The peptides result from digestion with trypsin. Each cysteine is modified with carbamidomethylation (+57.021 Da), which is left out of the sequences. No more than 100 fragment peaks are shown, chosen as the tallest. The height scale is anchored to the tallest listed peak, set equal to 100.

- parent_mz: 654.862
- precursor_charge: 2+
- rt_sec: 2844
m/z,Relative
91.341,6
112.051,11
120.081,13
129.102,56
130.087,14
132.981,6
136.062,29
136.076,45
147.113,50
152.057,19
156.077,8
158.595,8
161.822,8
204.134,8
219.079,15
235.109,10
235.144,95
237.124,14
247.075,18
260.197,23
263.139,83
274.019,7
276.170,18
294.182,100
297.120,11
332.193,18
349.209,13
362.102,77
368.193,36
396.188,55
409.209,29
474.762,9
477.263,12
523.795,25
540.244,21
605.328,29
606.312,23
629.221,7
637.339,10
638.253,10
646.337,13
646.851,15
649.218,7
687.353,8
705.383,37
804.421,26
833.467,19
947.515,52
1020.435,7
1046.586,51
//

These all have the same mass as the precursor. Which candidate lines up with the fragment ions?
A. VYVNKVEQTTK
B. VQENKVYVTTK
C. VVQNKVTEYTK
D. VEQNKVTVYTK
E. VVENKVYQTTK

(A)
For the b and y ions, the match counts are 11 for A, 3 for B, 2 for C, 2 for D and 4 for E.

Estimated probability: 99%
Marked peaks: 129.102 (y1-H2O) | 130.087 (y1-NH3) | 136.076 (immonium Y) | 147.113 (y1) | 235.144 (a2) | 263.139 (b2) | 349.209 (y3) | 477.263 (y4) | 523.795 (y9(2+)) | 605.328 (y10(2+)) | 606.312 (y5) | 705.383 (y6) | 833.467 (y7) | 947.515 (y8) | 1046.586 (y9)